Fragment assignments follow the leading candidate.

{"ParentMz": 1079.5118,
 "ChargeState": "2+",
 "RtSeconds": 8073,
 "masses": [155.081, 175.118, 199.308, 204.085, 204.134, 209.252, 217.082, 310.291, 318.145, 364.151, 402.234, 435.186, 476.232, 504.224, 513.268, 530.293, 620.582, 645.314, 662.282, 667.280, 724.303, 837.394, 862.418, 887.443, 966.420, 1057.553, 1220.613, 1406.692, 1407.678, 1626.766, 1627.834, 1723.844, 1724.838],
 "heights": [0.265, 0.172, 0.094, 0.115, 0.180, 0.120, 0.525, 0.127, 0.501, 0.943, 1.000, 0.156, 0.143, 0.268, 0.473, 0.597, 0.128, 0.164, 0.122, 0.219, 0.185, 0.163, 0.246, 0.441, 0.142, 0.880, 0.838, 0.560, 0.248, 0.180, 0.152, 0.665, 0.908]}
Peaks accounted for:
mz,ion
155.08,int PG
204.13,y2
217.08,b2
318.15,int PGY
364.15,b3
402.23,y4
435.19,b4
504.22,int PGYW
513.27,y5-NH3
530.29,y5
645.31,y6
724.30,int PGYWYG
862.42,y15²⁺
887.44,y8
1057.55,y10
1220.61,y11
1406.69,y12
1626.77,y14
1723.84,y15
1724.84,y15 13C
First choice: TDFAPGYWYGIELDQPTGK 99%
Mods: none
Chemical formula: C101H140N22O31
Calculated mass: 2157.0055 Da
Matched intensity: 84%
Protein's organism: Mus musculus
Stretches of unproven order: T1-D2, G6-Y7, G10-I11, E12-L13, P16-T17, G18-K19

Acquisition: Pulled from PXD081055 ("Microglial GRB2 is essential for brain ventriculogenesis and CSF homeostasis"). The sample originates from Mus musculus. Proteins were cut into peptides with trypsin. Fragmentation was carried out by HCD, with Q Exactive Plus as the instrument.